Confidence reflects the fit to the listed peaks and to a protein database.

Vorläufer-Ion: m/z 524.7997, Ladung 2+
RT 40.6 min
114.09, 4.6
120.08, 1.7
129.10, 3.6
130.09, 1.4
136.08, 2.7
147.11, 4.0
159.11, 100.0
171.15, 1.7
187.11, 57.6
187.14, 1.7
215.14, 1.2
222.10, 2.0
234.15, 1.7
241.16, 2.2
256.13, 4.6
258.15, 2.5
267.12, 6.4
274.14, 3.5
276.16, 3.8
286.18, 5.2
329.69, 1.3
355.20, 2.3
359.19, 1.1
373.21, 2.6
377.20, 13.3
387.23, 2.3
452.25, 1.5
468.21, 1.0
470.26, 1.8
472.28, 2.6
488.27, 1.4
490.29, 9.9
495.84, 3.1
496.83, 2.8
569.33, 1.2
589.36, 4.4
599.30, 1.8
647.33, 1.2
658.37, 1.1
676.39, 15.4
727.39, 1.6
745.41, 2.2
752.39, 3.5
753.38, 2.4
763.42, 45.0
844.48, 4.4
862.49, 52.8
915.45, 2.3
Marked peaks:
147.11,y1
276.16,y2
377.20,y3
490.29,y4
589.36,y5
676.39,y6
763.42,y7
862.49,y8
187.11,b2
286.18,b3
373.21,b4
129.10,y1-18
130.09,y1-17
258.15,y2-18
359.19,y3-18
472.28,y4-18
658.37,y6-18
329.69,y6-18^2
745.41,y7-18
844.48,y8-18
355.20,b4-18
159.11,a2
187.14,int LT-28
215.14,int LT
256.13,int VSS-18
274.14,int VSS
387.23,int SSVL
ID: SVVSSVLTEK [99%]
PTMs: none
Chemical formula: C45H81N11O17
Monoisotopic mass: 1047.5812 Da
Precursor mass error: +3.5 ppm
Cleavages seen: 8 of 9
From protein: Hemoglobin subunit zeta (HBZ, P02008)
Location: 131-140
Observed mass: 1047.585 Da
Order taken from the database: S1-V2

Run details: Species of origin: Homo sapiens. For these spectra the fragmentation method was HCD.